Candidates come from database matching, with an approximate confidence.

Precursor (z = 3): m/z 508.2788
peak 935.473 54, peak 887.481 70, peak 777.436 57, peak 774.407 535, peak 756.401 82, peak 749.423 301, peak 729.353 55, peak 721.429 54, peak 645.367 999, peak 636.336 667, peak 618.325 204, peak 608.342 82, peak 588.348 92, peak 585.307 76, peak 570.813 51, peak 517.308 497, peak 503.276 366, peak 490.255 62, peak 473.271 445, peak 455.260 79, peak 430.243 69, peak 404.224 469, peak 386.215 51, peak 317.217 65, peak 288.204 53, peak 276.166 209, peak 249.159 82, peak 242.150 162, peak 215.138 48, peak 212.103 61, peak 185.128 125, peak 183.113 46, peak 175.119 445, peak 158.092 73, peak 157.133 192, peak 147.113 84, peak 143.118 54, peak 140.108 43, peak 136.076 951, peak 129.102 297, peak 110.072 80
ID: KGSTVYIEGALQTR, 99%
Modified residues: none
Molecular formula: C66H111N19O22
Precursor mass error: -0.4 ppm
Share of listed intensity explained: 80%
Backbone bonds with an ion: 9 of 13
Source protein: Single-stranded DNA-binding protein (ssb, Q9A894)
Protein positions: 74-87
Organism: Caulobacter vibrioides
Precursor neutral mass: 1521.815 Da
Stretches of unproven order: K1-V5
Fragment assignments: 175.119 y1+ | 276.166 y2+ | 404.224 y3+ | 517.308 y4+ | 588.348 y5+ | 645.367 y6+ | 774.407 y7+ | 887.481 y8+ | 473.271 b5+ | 636.336 b6+ | 749.423 b7+ | 935.473 b9+ | 158.092 y1-NH3+ | 386.215 y3-H2O+ | 756.401 y7-H2O+ | 455.260 b5-H2O+ | 618.325 b6-H2O+ | 608.342 a6+ | 157.133 int AL-CO | 185.128 int AL | 242.150 int LQ | 136.076 immonium Y

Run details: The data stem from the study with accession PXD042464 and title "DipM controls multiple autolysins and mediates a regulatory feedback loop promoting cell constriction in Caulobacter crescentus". Derived from Caulobacter vibrioides. Sample conditions: strain: NA1000 derivative; material: cells; extract: anti-FLAG co-immunoprecipitation after formaldehyde crosslinking. For digestion, trypsin was used. Recorded with HCD fragmentation (instrument: Q Exactive Plus).